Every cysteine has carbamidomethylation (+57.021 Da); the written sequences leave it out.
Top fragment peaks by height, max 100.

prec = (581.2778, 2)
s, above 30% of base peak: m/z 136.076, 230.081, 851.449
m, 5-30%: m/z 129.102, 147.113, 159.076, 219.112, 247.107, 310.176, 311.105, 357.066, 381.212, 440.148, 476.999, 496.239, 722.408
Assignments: 147.113 y1, 310.176 y2, 381.212 y3, 496.239 y4, 722.408 y6, 851.449 y7, 311.105 b2, 440.148 b3, 129.102 y1-H2O, 247.107 b2-CH4SO, 136.076 immonium Y
ID: YM(+15.99)ELLDAYK (confidence 99%)
Molecular formula: C53H80N10O17S
Mass error: -1.1 ppm
Explained intensity: 72%
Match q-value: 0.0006
Observed mass: 1160.541 Da
Residues the ladder does not order: Y1-M2

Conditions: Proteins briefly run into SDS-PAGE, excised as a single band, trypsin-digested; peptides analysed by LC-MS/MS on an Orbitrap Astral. Proteins were cut into peptides with trypsin. Note that the instrument was Orbitrap Astral.